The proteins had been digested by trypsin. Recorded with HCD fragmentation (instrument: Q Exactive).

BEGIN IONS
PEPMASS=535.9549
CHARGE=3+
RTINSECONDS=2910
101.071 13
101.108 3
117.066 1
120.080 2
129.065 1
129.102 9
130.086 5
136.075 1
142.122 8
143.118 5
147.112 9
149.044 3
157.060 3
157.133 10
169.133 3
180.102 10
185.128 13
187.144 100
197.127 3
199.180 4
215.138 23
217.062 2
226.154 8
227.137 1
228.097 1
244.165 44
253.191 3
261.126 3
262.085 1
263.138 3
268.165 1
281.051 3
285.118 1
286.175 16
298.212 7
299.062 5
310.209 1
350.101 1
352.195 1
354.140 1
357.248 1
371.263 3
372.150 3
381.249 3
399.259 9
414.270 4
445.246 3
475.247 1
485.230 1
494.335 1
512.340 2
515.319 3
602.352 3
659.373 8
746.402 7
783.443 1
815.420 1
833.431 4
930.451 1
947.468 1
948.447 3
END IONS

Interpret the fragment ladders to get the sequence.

In neutral form, the 3+ precursor at m/z 535.9549 has a mass of 1604.843 Da.

Beginning at water plus a proton (19.018), read the y ions from the C-terminus:
y1 147.112: +128.094 = K
y2 244.165: +97.053 = P
y3 357.248: +113.083 = L/I
y4 414.270: +57.022 = G
y5 515.319: +101.049 = T
y6 602.352: +87.033 = S
y8 746.402: +144.050 = maybe G + S; order not shown
y9 833.431: +87.029 = S
From the final y ion to the whole peptide (MH+): 772.42 = residues not identified by this step

Series: b; read from: N-terminus; start: a proton (1.007):
b2 215.138: +214.131 = maybe L/I + T; order not shown
b3 286.175: +71.037 = A
b4 399.259: +113.084 = L/I
b5 512.340: +113.081 = L/I
b6 659.373: +147.033 = M(+15.99)

Given the precursor mass, the b ion at 659.373 and the y ion at 833.431 break bonds that are 114.05 apart: N

What the steps support is {214.131}ALLM[Oxidation]NS{144.050}STGLPK; they leave the rest open. Read L as L or I.

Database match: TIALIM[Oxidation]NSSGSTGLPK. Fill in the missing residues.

214.131 = TI (calculated 214.132)
144.050 = SG (calculated 144.053)
Whole peptide: calculated 1604.844 Da, measured 1604.843.

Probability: 99%
Identified fragments:
  147.112 y1
  244.165 y2
  357.248 y3
  414.270 y4
  515.319 y5
  602.352 y6
  746.402 y8
  833.431 y9
  215.138 b2
  286.175 b3
  399.259 b4
  512.340 b5
  659.373 b6
  129.102 y1-H2O
  130.086 y1-NH3
  226.154 y2-H2O
  227.137 y2-NH3
  815.420 y9-H2O
  197.127 b2-H2O
  268.165 b3-H2O
  381.249 b4-H2O
  494.335 b5-H2O
  930.451 b9-NH3
  187.144 a2
  371.263 a4
  157.133 int IA-CO
  185.128 int IA
  261.126 int IM[Oxidation]
  262.085 int M[Oxidation]N
  298.212 int IAL
  445.246 int ALIM[Oxidation]
  101.108 imm(K)